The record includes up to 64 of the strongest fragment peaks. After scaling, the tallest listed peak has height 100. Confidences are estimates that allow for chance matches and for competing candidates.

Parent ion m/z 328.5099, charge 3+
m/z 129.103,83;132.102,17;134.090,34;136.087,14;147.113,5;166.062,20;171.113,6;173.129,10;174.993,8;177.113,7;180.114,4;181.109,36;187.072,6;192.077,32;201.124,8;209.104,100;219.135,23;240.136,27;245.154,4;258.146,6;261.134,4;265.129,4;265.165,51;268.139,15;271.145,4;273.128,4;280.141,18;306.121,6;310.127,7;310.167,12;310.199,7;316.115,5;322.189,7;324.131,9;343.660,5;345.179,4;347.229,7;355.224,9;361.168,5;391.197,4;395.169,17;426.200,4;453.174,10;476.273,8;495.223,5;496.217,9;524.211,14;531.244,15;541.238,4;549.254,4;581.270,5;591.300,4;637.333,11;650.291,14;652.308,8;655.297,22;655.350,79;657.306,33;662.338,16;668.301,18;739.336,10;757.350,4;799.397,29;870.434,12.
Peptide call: LAHADEKSL [90%]
Modified residues: none
Matched intensity: 14%
Protein match: DNA-dependent protein kinase catalytic subunit (PRKDC, P78527)
Location: 1113-1121
Organism: Homo sapiens
Observed mass: 982.508 Da
Stretches of unproven order: none
Labelled peaks: 799.397 y7, 219.135 y2, 132.102 y1, 662.338 y6, 870.434 y8, 476.273 y4, 201.124 y2-18, 347.229 y3, 322.189 b3, 391.197 y7-18^2, 591.300 y5

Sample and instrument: Species: Homo sapiens. Experimental condition: material: lung tumor tissue; clinical group: non-small cell lung carcinoma; extract: MHC class I immunoprecipitation (W6/32), eluted peptides. Peptides analyzed as is, no protease digest. What were the spectra measured on? orbitrap.